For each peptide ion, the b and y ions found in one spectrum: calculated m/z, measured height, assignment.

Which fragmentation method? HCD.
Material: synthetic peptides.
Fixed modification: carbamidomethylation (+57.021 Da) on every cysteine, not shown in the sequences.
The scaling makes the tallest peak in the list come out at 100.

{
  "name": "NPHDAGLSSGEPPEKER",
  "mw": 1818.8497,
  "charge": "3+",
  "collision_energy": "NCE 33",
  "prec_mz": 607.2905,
  "x": [175.119, 212.103, 304.162, 329.680, 378.206, 432.257, 464.189, 514.754, 558.270, 561.299, 592.247, 643.323, 658.352, 678.841, 705.331, 736.355, 755.405, 792.363, 804.884, 884.447, 936.417, 941.469, 1028.501, 1065.460, 1115.533],
  "RelativeIntensity": [6, 3, 1, 13, 100, 4, 1, 3, 1, 4, 4, 3, 36, 3, 6, 8, 63, 3, 6, 1, 8, 6, 5, 5, 4],
  "label": ["y1", "b2", "y2", "y5^2", "y6^2", "y3", "b4", "y9^2", "y10^2", "y4", "b6", "y12^2", "y5", "y13^2", "b7", "y14^2", "y6", "b8", "y15^2", "y7", "b10", "y8", "y9", "b11", "y10"]
}

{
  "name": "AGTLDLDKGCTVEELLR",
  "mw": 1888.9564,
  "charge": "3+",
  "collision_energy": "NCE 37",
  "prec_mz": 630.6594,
  "x": [129.066, 175.119, 230.114, 288.203, 343.198, 401.287, 458.225, 530.330, 602.821, 659.372, 686.336, 716.877, 758.441, 774.390, 830.932, 859.488, 871.452, 881.456, 909.967, 1019.519, 1031.483, 1076.541, 1204.635, 1319.662, 1432.746, 1547.773],
  "RelativeIntensity": [11, 43, 42, 14, 2, 28, 5, 43, 39, 88, 2, 16, 37, 30, 8, 37, 2, 1, 2, 27, 1, 100, 12, 11, 1, 1],
  "label": ["b2", "y1", "b3", "y2", "b4", "y3", "b5", "y4", "y10^2", "y5", "b7", "y12^2", "y6", "y13^2", "y14^2", "y7", "b9", "y15^2", "y16^2", "y8", "b10", "y9", "y10", "y11", "y12", "y13"]
}

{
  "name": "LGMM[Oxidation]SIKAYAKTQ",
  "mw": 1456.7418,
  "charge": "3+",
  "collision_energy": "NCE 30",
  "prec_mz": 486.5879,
  "x": [147.076, 171.113, 248.124, 302.153, 376.219, 405.229, 447.256, 449.189, 505.287, 536.221, 578.805, 610.320, 644.325, 649.305, 672.836, 681.357, 809.452, 848.437, 922.536, 1009.568],
  "RelativeIntensity": [15, 11, 24, 2, 8, 6, 12, 2, 6, 3, 14, 10, 20, 1, 100, 13, 10, 1, 1, 3],
  "label": ["y1", "b2", "y2", "b3", "y3", "y7^2", "y4", "b4", "y9^2", "b5", "y10^2", "y5", "y11^2", "b6", "y12^2", "y6", "y7", "b8", "y8", "y9"]
}

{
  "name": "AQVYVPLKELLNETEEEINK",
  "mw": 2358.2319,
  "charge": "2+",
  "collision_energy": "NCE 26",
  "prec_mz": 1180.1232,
  "x": [147.113, 200.103, 261.156, 299.171, 374.240, 462.235, 503.282, 561.303, 632.325, 658.356, 761.368, 771.440, 799.943, 862.415, 899.975, 928.986, 949.509, 991.458, 993.507, 1028.578, 1031.041, 1050.049, 1080.575, 1105.501, 1107.070, 1141.662, 1144.605, 1218.585, 1254.746, 1331.669, 1460.712, 1497.831, 1588.807, 1598.879, 1701.891, 1727.921, 1798.943, 1856.964, 1898.012, 1986.007],
  "RelativeIntensity": [5, 39, 39, 69, 18, 76, 17, 67, 12, 3, 7, 5, 3, 12, 54, 4, 21, 8, 11, 7, 18, 4, 16, 18, 3, 8, 4, 14, 12, 10, 14, 6, 9, 3, 2, 5, 100, 4, 6, 6],
  "label": ["y1", "b2", "y2", "b3", "y3", "b4", "y4", "b5", "y5", "b6", "y6", "b7", "b14^2", "y7", "y15^2", "b16^2", "y16^2", "y8", "b17^2", "b9", "y17^2", "b18^2", "y18^2", "y9", "b19^2", "b10", "y19^2", "y10", "b11", "y11", "y12", "b13", "y13", "b14", "y14", "b15", "y15", "b16", "y16", "b17"]
}

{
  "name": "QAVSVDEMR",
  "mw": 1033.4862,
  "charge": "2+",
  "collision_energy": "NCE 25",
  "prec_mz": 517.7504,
  "x": [175.119, 200.103, 299.171, 306.159, 368.668, 418.203, 435.202, 550.229, 649.297, 736.329, 835.398, 906.435],
  "RelativeIntensity": [6, 21, 16, 16, 6, 8, 15, 71, 31, 100, 55, 9],
  "label": ["y1", "b2", "b3", "y2", "y6^2", "y7^2", "y3", "y4", "y5", "y6", "y7", "y8"]
}

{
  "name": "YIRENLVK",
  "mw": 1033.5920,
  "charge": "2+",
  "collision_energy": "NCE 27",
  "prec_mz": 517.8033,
  "x": [147.113, 246.181, 277.155, 338.674, 359.265, 379.730, 395.216, 433.256, 436.272, 444.751, 473.308, 562.298, 676.341, 758.452, 789.425, 888.494],
  "RelativeIntensity": [64, 19, 3, 5, 2, 2, 20, 4, 2, 3, 4, 6, 24, 6, 94, 100],
  "label": ["y1", "y2", "b2", "b5^2", "y3", "y6^2", "b6^2", "b3", "y7^2", "b7^2", "y4", "b4", "b5", "y6", "b6", "b7"]
}

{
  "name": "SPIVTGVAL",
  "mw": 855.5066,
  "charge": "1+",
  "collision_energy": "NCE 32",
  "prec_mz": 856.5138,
  "x": [185.092, 203.139, 298.176, 302.207, 397.245, 460.277, 498.292, 555.314, 559.345, 654.382, 725.419],
  "RelativeIntensity": [19, 9, 100, 2, 60, 8, 24, 53, 5, 38, 13],
  "label": ["b2", "y2", "b3", "y3", "b4", "y5", "b5", "b6", "y6", "b7", "b8"]
}

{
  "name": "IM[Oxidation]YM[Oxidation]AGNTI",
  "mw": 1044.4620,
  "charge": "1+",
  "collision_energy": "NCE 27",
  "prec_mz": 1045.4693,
  "x": [261.127, 424.190, 475.251, 571.225, 622.286, 642.263, 699.284, 785.350, 813.327, 914.375, 932.385],
  "RelativeIntensity": [40, 86, 21, 100, 23, 61, 32, 60, 50, 44, 8],
  "label": ["b2", "b3", "y5", "b4", "y6", "b5", "b6", "y7", "b7", "b8", "y8"]
}